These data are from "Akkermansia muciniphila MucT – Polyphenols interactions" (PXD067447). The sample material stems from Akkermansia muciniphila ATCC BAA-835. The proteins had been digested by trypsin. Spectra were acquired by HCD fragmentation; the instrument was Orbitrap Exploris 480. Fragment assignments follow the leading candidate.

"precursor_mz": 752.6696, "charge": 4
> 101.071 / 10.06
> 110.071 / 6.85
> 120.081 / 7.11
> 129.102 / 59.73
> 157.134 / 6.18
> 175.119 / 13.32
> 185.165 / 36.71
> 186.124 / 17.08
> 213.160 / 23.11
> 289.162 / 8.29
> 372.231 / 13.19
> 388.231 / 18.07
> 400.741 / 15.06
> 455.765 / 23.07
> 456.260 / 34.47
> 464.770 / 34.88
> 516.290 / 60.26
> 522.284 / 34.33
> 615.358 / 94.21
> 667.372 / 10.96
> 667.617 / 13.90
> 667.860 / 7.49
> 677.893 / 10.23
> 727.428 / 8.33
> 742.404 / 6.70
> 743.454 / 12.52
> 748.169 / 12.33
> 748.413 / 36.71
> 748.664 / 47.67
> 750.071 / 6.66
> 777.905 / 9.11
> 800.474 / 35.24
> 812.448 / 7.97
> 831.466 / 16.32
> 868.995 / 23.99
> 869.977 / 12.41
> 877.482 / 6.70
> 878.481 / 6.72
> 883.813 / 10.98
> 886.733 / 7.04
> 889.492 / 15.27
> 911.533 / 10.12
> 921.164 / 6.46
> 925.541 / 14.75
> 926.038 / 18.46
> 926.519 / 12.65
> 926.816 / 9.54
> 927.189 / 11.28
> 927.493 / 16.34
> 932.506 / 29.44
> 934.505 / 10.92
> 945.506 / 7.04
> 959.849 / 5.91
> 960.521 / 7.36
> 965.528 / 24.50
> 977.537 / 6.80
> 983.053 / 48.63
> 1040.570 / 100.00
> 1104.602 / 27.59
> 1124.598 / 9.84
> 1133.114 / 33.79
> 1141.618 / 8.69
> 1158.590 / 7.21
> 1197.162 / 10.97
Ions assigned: 101.071 (Imm-Q), 120.081 (Imm-F), 175.119 (y1), 185.165 (a2), 186.124 (int GK), 213.160 (b2), 289.162 (y2), 372.231 (y6++), 388.231 (y3), 400.741 (y7++), 456.260 (y8-NH3++), 464.770 (y8++), 516.290 (y4), 522.284 (y9++), 615.358 (y5), 667.372 (y22++++), 667.617 (y22++++ isotope), 677.893 (b11++), 727.428 (b12++), 743.454 (y6), 748.169 (prec-H2O++++), 748.413 (prec-NH3++++), 748.664 (prec-NH3++++ isotope), 777.905 (y13++), 800.474 (y7), 831.466 (b21+++), 868.995 (b14++), 889.492 (y22+++), 925.541 (b15++), 926.038 (b15++ isotope), 932.506 (y23+++), 965.528 (y24+++), 983.053 (b16++), 1040.570 (b17++), 1104.602 (b18++), 1124.598 (b19-NH3++), 1133.114 (b19++), 1158.590 (y10), 1197.162 (b20++)
Possible sequences:
#1 IVEPERTILFRVPWIDDQGKVQVNR (prob. 0.99)
Elemental formula: C136H219N39O38
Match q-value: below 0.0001
Observed mass: 3006.649 Da